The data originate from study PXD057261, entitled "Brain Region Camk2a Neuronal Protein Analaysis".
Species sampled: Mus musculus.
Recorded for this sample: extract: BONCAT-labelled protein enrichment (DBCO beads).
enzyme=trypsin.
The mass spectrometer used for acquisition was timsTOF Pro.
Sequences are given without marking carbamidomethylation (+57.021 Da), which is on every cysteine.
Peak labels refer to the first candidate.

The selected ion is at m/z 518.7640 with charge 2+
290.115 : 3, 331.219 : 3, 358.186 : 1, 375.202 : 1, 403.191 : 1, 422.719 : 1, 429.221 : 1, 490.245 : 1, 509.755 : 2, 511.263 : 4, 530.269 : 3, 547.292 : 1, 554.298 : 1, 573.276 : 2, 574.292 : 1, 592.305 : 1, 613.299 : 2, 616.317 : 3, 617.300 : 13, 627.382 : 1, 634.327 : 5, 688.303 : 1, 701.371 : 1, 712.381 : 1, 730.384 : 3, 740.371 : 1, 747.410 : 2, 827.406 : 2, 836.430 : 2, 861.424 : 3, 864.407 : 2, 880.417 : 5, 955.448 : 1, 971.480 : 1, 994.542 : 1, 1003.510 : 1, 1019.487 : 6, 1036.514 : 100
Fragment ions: y2 +RR 331.219, y4 +TD 547.292, y5 +S 634.327, y6 +I 747.410, b2 +(fo)-FN 290.115, b3 +I 403.191, y3-NH3 429.221, y4-NH3 530.269, y5-H2O 616.317, y5-NH3 617.300, y6-NH3 730.384, y7-NH3++ 422.719, b5-H2O 573.276, b6-H2O 688.303, a3 375.202, prec-H2O++ 509.755, prec 1036.514
Candidate peptides:
  (fo)-FNISTDRR | fairly high
Modified residues: formylation on the N-terminus; Elemental formula: C43H69N15O15; Monoisotopic mass: 1035.5098 Da; Precursor mass error: +3.6 ppm; Share of listed intensity explained: 78%; Bonds covered: 4 of 7; Species: Mus musculus; Precursor neutral mass: 1035.513 Da; Order taken from the database: F1-N2, T5-D6